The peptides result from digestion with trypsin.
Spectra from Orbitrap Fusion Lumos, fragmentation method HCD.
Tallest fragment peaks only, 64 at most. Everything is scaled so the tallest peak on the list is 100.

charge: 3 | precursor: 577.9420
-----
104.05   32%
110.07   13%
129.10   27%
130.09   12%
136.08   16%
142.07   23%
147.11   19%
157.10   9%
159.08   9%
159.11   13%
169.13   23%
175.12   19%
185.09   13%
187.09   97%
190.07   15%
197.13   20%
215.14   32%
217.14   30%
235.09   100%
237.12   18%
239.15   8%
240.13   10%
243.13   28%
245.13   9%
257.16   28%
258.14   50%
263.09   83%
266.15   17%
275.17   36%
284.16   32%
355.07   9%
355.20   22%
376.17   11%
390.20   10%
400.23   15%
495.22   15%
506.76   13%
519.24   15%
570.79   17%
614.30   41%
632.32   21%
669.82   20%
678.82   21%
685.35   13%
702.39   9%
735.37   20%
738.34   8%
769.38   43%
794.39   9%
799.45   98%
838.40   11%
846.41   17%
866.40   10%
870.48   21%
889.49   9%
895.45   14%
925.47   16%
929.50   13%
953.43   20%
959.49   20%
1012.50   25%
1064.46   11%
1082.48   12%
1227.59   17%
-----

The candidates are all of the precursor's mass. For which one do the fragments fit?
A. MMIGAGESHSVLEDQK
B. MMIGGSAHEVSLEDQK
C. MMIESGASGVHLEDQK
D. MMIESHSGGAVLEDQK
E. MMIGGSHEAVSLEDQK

(C)
Matches (b and y ions) = 9 for A, 9 for B, 16 for C, 12 for D and 9 for E.

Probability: 99%
Interpreted peaks: 147.11 y1, 275.17 y2, 390.20 y3, 519.24 y4, 632.32 y5, 769.38 y6, 925.47 y8, 1012.50 y9, 506.76 y9 2+, 570.79 y11 2+, 1227.59 y12, 614.30 y12 2+, 678.82 y13 2+, 735.37 y14 2+, 263.09 b2, 376.17 b3, 129.10 y1-H2O, 130.09 y1-NH3, 257.16 y2-H2O, 258.14 y2-NH3, 187.09 y3-NH3 2+, 669.82 y13-H2O 2+, 1082.48 b11-H2O, 235.09 a2, 866.40 precursor 2+, 157.10 internal GV, 159.08 internal AS, 215.14 internal IE-CO, 217.14 internal MI-CO, 243.13 internal IE, 245.13 internal MI, 495.22 internal HLED, 104.05 immonium M, 110.07 immonium H